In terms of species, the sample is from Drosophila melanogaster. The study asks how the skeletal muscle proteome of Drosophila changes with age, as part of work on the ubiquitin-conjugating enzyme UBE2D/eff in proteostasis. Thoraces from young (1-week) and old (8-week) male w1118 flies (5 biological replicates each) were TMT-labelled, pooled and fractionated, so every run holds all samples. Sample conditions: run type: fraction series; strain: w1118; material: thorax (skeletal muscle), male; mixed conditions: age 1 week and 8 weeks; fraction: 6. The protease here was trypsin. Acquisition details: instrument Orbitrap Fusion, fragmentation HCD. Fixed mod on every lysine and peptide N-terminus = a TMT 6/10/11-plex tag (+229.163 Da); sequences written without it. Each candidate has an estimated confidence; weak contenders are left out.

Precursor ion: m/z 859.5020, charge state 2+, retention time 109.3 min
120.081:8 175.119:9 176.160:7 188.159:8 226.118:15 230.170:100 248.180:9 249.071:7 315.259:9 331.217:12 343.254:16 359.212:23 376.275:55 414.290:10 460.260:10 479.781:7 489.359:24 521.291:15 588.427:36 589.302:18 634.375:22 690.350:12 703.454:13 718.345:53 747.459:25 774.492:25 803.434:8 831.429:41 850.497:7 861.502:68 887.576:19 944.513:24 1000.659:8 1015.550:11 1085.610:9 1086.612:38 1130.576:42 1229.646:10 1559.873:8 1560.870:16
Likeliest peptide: ETEEIIADVLK
How sure: very strong
Alternatives: -
Error: -1.2 ppm; From protein: Eukaryotic translation initiation factor 6 (eIF6, P56538); Order not fixed by the main ion series: none
Fragment annotation:
120.081 8 unassigned
175.119 9 unassigned
176.160 7 unassigned
188.159 8 unassigned
226.118 15 unassigned
230.170 100 intact tag
248.180 9 unassigned
249.071 7 unassigned
315.259 9 unassigned
331.217 12 a1
343.254 16 unassigned
359.212 23 b1
376.275 55 y1
414.290 10 unassigned
460.260 10 b2
479.781 7 unassigned
489.359 24 y2
521.291 15 unassigned
588.427 36 y3
589.302 18 b3
634.375 22 unassigned
690.350 12 a4
703.454 13 y4
718.345 53 b4
747.459 25 unassigned
774.492 25 y5
803.434 8 a5
831.429 41 b5
850.497 7 prec-H2O 2+
861.502 68 unassigned
887.576 19 y6
944.513 24 b6
1000.659 8 y7
1015.550 11 b7
1085.610 9 unassigned
1086.612 38 unassigned
1130.576 42 b8
1229.646 10 b9
1559.873 8 unassigned
1560.870 16 unassigned